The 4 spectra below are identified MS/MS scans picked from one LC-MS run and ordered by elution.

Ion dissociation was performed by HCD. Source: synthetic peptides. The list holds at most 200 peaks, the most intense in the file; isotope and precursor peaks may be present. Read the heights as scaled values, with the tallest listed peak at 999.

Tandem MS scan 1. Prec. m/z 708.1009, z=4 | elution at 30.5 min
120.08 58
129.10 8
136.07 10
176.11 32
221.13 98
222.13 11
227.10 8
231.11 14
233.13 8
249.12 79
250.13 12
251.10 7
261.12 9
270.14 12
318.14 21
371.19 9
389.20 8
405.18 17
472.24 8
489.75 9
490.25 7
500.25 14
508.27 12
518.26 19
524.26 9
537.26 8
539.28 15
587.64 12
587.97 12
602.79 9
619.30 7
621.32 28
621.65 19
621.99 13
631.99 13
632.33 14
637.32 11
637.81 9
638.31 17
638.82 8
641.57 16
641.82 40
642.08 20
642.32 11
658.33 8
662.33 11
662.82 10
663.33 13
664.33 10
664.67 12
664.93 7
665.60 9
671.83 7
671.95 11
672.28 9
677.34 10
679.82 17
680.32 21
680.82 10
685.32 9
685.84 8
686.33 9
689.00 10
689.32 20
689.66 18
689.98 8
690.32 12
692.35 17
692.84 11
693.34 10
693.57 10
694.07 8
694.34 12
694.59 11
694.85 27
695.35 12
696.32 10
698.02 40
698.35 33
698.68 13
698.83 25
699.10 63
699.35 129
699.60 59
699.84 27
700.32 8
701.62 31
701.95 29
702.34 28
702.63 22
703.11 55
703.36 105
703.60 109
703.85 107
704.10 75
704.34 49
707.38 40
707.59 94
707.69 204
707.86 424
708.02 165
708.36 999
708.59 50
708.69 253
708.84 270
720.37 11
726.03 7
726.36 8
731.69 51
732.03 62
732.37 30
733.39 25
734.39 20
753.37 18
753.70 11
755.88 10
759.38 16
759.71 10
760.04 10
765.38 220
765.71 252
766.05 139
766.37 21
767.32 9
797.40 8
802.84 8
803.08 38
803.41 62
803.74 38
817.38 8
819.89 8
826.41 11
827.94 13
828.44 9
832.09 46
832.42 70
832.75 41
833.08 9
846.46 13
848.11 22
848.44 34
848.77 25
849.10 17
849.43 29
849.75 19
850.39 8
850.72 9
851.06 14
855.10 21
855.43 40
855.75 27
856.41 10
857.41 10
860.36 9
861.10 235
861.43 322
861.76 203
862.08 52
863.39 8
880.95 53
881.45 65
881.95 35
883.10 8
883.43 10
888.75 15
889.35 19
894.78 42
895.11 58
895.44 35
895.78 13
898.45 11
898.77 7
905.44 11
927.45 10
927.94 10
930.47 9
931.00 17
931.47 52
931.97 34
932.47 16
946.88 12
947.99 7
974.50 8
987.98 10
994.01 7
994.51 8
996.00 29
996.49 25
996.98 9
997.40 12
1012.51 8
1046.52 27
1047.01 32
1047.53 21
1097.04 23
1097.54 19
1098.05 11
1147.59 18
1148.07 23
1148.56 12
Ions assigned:
120.08,immonium F
129.10,y1-H2O
221.13,a2
222.13,a2 M+1
231.11,b2-H2O
249.12,b2
250.13,b2 M+1
318.14,b3-H2O
389.20,internal-TSSI
405.18,b4-H2O
518.26,b5-H2O
587.64,y16+++
587.97,y16+++ M+1
621.32,y17+++
621.65,y17+++ M+1
621.99,y17+++ M+2
637.32,b6
698.02,y19+++
698.35,y19+++ M+1
698.68,y19+++ M+2
703.60,prec-H2O++++
703.85,prec-NH3++++
704.10,prec-NH3++++ M+1
720.37,y13++
731.69,y20+++
732.03,y20+++ M+1
732.37,y20+++ M+2
765.38,y21+++
765.71,y21+++ M+1
766.05,y21+++ M+2
803.08,y22+++
803.41,y22+++ M+1
832.09,y23+++
832.42,y23+++ M+1
832.75,y23+++ M+2
833.08,y23+++ M+3
861.10,y24+++
861.43,y24+++ M+1
861.76,y24+++ M+2
880.95,y16++
881.45,y16++ M+1
881.95,y16++ M+2
894.78,y25+++
895.11,y25+++ M+1
895.44,y25+++ M+2
895.78,y25+++ M+3
931.47,y17++
931.97,y17++ M+1
932.47,y17++ M+2
996.00,y18++
1046.52,y19++
1047.01,y19++ M+1
1097.04,y20++
1097.54,y20++ M+1
1098.05,y20++ M+2
Hits:
1. FTSSITTTETPSHSTPRFTSSITNTK (prob. 0.90)
PTMs: none | Backbone bonds with an ion: 11 of 25

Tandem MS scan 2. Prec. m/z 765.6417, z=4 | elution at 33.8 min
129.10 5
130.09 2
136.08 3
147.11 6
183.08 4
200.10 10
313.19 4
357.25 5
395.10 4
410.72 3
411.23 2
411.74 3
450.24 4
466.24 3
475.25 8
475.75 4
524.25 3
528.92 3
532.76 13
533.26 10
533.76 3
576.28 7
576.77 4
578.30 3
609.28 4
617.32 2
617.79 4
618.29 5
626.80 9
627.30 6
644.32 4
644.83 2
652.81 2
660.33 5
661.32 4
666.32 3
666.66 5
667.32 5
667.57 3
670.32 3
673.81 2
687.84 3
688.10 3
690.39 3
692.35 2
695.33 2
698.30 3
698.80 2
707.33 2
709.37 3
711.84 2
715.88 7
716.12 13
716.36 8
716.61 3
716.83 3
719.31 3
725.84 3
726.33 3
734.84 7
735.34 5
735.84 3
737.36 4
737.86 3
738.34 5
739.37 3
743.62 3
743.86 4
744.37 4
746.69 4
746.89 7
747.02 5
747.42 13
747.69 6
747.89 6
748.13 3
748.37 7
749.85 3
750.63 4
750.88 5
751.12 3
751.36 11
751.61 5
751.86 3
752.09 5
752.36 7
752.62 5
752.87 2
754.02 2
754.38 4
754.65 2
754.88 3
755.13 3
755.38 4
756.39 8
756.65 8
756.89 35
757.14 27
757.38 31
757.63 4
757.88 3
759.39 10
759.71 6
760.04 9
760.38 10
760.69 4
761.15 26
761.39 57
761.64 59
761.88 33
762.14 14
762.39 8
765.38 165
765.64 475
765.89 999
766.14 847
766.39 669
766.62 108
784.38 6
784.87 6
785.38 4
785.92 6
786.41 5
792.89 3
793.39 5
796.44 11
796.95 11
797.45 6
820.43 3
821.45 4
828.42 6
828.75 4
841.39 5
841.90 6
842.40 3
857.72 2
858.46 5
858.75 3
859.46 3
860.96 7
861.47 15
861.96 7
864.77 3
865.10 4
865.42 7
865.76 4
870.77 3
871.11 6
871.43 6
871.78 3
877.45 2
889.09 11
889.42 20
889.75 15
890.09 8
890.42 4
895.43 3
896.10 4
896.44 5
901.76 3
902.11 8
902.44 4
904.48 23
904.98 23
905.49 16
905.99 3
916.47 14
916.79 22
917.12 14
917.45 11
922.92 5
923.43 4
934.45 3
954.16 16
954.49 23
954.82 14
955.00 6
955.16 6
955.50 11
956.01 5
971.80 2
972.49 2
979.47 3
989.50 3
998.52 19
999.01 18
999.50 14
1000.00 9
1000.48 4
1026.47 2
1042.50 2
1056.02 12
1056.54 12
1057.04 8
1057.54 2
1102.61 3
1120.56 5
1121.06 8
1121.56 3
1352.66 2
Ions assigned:
129.10,y1-H2O
130.09,y1-NH3
136.08,immonium Y
147.11,y1
183.08,b2-NH3
200.10,b2
313.19,b3
357.25,y3
410.72,b7++
450.24,b4
466.24,b8-H2O++
475.25,b8++
524.25,b9-NH3++
532.76,b9++
533.26,b9++ M+1
533.76,b9++ M+2
576.28,b10++
578.30,b5
617.79,b11-H2O++
618.29,b11-NH3++
626.80,b11++
627.30,b11++ M+1
661.32,b12-H2O++
670.32,b12++
692.35,b6
725.84,b13-H2O++
726.33,b13-NH3++
734.84,b13++
735.34,b13++ M+1
735.84,b13++ M+2
747.89,y25++++
761.15,prec-H2O++++
761.39,prec-NH3++++
761.64,prec-NH3++++ M+1
761.88,prec-NH3++++ M+2
762.14,prec-NH3++++ M+3
765.64,prec++++
765.89,prec++++ M+1
766.14,prec++++ M+2
766.39,prec++++ M+3
784.38,b14++
784.87,b14++ M+1
785.38,b14++ M+2
796.44,y13++
796.95,y13++ M+1
797.45,y13++ M+2
820.43,b7
841.39,b15++
841.90,b15++ M+1
842.40,b15++ M+2
860.96,y14++
870.77,y22+++
871.11,y22+++ M+1
901.76,b23+++
902.11,b23+++ M+1
902.44,b23+++ M+2
904.48,y15++
904.98,y15++ M+1
905.49,y15++ M+2
905.99,y15++ M+3
916.47,y23+++
922.92,b16++
923.43,b16++ M+1
954.16,y24+++
954.49,y24+++ M+1
954.82,y24+++ M+2
955.16,y24+++ M+3
979.47,b17++
989.50,y17-H2O++
998.52,y17++
1056.02,y18++
1102.61,y9
1120.56,y19++
1121.06,y19++ M+1
1121.56,y19++ M+2
Hits:
1. AQLHQNKEDSTSEVNYIIERPSYPLK (prob. 0.99)
PTMs: none | Backbone bonds with an ion: 19 of 25

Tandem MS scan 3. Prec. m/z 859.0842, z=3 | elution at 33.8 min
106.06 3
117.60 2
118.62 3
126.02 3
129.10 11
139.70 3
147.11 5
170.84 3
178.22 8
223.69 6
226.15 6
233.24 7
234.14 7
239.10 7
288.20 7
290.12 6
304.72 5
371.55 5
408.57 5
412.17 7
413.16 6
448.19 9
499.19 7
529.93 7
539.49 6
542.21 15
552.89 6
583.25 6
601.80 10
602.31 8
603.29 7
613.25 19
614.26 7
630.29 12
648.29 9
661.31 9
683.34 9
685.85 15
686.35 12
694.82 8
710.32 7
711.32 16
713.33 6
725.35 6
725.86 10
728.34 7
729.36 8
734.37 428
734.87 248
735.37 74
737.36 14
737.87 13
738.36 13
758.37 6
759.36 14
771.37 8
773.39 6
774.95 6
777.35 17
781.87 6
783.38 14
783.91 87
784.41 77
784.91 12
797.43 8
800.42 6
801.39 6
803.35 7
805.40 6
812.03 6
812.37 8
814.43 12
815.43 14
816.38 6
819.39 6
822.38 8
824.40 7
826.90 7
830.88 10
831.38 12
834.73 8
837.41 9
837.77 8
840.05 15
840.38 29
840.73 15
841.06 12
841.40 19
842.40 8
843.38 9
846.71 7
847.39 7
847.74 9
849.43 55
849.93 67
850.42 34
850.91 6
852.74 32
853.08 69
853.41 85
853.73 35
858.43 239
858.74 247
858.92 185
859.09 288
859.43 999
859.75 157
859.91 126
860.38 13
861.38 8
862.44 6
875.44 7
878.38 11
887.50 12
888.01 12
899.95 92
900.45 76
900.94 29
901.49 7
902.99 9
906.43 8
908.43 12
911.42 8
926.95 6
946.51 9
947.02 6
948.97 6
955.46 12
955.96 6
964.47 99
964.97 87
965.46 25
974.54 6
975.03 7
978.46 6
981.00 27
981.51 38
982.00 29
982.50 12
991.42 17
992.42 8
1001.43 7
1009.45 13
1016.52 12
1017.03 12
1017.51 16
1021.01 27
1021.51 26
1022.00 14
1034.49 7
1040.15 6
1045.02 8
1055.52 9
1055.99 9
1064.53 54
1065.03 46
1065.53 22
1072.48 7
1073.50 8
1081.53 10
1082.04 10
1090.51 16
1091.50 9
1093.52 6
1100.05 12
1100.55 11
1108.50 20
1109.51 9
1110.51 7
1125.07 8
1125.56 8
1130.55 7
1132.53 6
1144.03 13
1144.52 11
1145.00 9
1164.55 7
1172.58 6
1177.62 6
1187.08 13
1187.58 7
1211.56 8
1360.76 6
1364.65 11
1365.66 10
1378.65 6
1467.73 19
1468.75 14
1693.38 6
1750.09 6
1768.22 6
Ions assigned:
129.10,y1-H2O
147.11,y1
234.14,y2
290.12,b3
448.19,b5
601.80,y12++
630.29,b7-H2O
648.29,b7
685.85,y14++
686.35,y14++ M+1
725.86,y15-NH3++
734.37,y15++
734.87,y15++ M+1
735.37,y15++ M+2
777.35,b8
783.91,y16++
784.41,y16++ M+1
784.91,y16++ M+2
849.43,y17++
849.93,y17++ M+1
853.08,prec-H2O+++
853.41,prec-H2O+++ M+1
859.09,prec+++
878.38,b9
899.95,y18++
900.45,y18++ M+1
955.46,y19-H2O++
955.96,y19-H2O++ M+1
964.47,y19++
964.97,y19++ M+1
965.46,y19++ M+2
991.42,b10-H2O
992.42,b10-H2O M+1
1009.45,b10
1021.01,y20++
1021.51,y20++ M+1
1055.52,y21-H2O++
1064.53,y21++
1065.03,y21++ M+1
1065.53,y21++ M+2
1100.05,y22++
1100.55,y22++ M+1
1108.50,b11
1109.51,b11 M+1
1110.51,b11 M+2
1187.08,y24++
1187.58,y24++ M+1
1467.73,y15
Hits:
1. MASSASLETMVPPAC[+57.0215]PRAGASPATSK (prob. 0.90)
PTMs: carbamidomethylation on C15 | Backbone bonds with an ion: 14 of 25

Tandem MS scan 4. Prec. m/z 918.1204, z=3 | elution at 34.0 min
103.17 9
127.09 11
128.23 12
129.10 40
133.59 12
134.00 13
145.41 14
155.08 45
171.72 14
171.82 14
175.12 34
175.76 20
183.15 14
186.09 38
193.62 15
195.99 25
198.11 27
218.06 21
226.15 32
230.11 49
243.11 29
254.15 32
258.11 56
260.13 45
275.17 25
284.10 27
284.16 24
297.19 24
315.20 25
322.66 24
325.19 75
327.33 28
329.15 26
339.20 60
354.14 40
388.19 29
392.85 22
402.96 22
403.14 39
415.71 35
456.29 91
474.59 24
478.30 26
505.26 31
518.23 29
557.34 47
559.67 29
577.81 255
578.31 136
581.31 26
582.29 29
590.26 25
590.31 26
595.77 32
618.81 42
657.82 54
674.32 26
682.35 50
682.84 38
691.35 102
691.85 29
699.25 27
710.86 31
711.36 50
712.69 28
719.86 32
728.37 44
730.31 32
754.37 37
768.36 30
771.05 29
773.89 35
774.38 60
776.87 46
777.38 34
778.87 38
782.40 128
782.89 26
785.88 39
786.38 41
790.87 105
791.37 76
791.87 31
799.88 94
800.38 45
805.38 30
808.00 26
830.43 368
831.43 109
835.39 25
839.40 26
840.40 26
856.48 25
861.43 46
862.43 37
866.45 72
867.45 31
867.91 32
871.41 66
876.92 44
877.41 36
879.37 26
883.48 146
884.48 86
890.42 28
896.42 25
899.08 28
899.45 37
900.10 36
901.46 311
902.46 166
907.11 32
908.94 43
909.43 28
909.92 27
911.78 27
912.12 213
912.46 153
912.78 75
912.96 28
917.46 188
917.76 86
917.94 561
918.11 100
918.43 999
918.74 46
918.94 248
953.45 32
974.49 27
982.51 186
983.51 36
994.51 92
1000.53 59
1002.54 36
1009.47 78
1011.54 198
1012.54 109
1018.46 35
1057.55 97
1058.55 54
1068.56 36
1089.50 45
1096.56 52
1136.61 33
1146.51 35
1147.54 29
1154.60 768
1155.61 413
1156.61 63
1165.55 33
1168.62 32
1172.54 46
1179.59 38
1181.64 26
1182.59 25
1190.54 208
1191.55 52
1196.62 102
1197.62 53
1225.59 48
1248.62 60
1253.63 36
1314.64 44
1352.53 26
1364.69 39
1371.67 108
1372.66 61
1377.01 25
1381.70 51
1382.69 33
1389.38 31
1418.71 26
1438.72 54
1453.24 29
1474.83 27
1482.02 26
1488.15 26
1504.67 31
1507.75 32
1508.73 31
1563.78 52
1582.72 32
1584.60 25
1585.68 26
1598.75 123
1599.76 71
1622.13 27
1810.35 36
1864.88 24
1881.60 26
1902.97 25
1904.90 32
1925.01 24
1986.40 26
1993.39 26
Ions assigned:
127.09,internal-PG-CO
129.10,y1-H2O
155.08,internal-PG
186.09,internal-QG
218.06,internal-GC[+57.0215]
230.11,a2
243.11,internal-GQG
254.15,internal-PGV
258.11,b2
275.17,y3
325.19,internal-PGVA
329.15,b3
403.14,internal-GQGC[+57.0215]
415.71,y8++
505.26,y5
577.81,y12++
578.31,y12++ M+1
581.31,b5-NH3
618.81,b11-NH3++
657.82,y13++
682.35,b12-H2O++
682.84,b12-H2O++ M+1
691.35,b12++
691.85,b12++ M+1
710.86,b13-H2O++
711.36,b13-NH3++
719.86,b13++
778.87,y16++
790.87,b14-H2O++
791.37,b14-H2O++ M+1
791.87,b14-H2O++ M+2
799.88,b14++
800.38,b14++ M+1
830.43,y8
831.43,y8 M+1
839.40,b15-H2O++
866.45,b7-NH3
867.45,b7-NH3 M+1
867.91,b16-H2O++
871.41,y18++
876.92,b16++
877.41,b16++ M+1
883.48,b7
884.48,b7 M+1
901.46,y9
902.46,y9 M+1
912.12,prec-H2O+++
912.46,prec-H2O+++ M+1
953.45,b18-NH3++
994.51,b8-NH3
1000.53,y10
1011.54,b8
1012.54,b8 M+1
1057.55,y11
1058.55,y11 M+1
1068.56,b9
1147.54,y22-NH3++
1154.60,y12
1155.61,y12 M+1
1156.61,y12 M+2
1168.62,a10
1179.59,b10-NH3
1196.62,b10
1197.62,b10 M+1
1253.63,b11
1314.64,y13
1371.67,y14
1381.70,b12
1438.72,b13
1598.75,b14
1599.76,b14 M+1
1904.90,b18-H2O
Hits:
1. QEALRWVQGQGQGC[+57.0215]PGVAPEVTEGAK (prob. 0.99)
PTMs: carbamidomethylation on C14 | Backbone bonds with an ion: 16 of 25